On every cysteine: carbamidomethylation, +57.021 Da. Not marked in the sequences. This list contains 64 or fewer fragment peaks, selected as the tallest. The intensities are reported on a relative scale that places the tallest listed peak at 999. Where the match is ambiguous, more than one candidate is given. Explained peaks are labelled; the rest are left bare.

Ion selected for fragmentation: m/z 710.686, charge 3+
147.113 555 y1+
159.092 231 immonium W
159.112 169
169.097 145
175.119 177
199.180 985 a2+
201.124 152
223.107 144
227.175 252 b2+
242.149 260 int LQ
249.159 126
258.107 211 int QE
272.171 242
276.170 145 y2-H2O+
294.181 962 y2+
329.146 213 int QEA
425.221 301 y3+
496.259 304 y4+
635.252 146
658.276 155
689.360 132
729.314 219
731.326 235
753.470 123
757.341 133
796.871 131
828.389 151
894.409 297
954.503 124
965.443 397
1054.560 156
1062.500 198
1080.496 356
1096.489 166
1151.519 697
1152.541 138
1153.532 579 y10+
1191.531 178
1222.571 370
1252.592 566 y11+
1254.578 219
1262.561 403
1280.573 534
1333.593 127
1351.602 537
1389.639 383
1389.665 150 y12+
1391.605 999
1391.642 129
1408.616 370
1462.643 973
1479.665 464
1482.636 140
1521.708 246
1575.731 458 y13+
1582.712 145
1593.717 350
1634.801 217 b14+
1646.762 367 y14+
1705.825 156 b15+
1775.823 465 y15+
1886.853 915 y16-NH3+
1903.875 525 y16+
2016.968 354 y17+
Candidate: ILQEAWHVGRDEAEAMFK (confidence 99%)
Formula: C95H144N26O28S
Share of listed intensity explained: 44%
Bonds covered: 12 of 17
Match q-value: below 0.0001
Source protein: EF-hand domain-containing protein (A0A5K4FCA5)
Protein positions: 322-339
Species: Schistosoma mansoni
Observed mass: 2129.036 Da
Stretches of unproven order: G9-E14

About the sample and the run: Source species: Schistosoma mansoni. The sample: material: male head; time: adult, 45 days after mouse infection; sex: male. The digestion used trypsin.